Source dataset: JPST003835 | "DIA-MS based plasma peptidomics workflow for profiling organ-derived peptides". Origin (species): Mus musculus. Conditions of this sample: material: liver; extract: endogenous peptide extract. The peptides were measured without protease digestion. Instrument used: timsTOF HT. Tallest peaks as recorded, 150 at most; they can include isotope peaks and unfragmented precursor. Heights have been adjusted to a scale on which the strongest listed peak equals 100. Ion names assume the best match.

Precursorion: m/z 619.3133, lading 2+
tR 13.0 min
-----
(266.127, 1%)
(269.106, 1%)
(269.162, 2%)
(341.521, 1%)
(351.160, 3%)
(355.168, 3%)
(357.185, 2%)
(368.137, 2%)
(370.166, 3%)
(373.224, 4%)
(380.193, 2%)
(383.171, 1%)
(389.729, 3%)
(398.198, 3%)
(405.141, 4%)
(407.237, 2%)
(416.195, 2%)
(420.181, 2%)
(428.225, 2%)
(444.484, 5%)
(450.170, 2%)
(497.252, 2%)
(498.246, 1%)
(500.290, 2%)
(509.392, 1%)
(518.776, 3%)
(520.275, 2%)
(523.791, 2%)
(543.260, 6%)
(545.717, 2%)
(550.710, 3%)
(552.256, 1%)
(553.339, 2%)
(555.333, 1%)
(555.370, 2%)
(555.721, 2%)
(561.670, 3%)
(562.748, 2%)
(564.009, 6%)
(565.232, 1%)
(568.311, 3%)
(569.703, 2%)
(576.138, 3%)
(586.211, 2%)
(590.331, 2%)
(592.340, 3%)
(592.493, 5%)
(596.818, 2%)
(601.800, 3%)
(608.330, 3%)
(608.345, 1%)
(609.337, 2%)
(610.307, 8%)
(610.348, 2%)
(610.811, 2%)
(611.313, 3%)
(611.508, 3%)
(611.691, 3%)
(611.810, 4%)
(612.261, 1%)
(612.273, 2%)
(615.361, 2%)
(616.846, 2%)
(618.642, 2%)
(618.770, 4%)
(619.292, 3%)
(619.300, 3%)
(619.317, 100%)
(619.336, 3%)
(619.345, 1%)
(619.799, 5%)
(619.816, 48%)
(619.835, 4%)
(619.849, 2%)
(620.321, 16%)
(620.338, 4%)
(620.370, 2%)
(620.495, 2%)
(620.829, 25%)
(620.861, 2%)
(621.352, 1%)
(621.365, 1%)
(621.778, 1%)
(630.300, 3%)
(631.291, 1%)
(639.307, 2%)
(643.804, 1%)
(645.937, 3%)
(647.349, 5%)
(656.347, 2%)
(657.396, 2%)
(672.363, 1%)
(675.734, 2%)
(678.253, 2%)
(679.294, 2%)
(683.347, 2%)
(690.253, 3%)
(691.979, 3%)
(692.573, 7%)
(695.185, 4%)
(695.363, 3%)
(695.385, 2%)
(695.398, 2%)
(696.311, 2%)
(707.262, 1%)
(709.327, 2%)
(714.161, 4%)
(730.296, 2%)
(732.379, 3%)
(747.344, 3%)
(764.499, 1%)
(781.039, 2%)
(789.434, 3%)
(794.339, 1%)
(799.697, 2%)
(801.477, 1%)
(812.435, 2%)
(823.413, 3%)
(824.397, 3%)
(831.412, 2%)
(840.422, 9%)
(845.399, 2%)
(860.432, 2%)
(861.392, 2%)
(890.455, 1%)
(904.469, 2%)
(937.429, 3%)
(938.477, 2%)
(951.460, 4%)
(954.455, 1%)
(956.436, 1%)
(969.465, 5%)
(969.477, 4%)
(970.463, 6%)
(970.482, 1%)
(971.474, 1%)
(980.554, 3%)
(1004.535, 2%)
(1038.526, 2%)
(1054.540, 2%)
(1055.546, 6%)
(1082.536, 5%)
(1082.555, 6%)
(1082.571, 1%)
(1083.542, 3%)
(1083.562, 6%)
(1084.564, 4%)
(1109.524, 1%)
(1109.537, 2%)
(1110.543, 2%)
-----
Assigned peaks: 269.162 = y2, 355.168 = b7-H2O²⁺, 380.193 = y3-H2O, 398.198 = y3, 543.260 = b5, 590.331 = y5-H2O, 608.330 = y5, 609.337 = y5 M+1, 610.307 = precursor-H2O²⁺, 610.811 = precursor-H2O²⁺ M+1, 612.273 = b6-H2O, 619.317 = precursor²⁺, 695.363 = y6, 709.327 = b7-H2O, 840.422 = b8, 951.460 = b9-H2O, 969.465 = b9, 970.463 = b9 M+1, 971.474 = b9 M+2, 1082.555 = b10, 1083.562 = b10 M+1, 1084.564 = b10 M+2, 1109.537 = y10, 1110.543 = y10 M+1
ID: KGDNQSPIELH
Probability: 95%
Theoretical neutral mass: 1236.6099 Da; Error: +1.8 ppm; Share of listed intensity explained: 32%; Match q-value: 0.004; Protein match: Carbonic anhydrase 3 (Ca3, P16015); Protein positions: 24-34; Protein's organism: Mus musculus; Stretches of unproven order: G2-Q5, P7-I8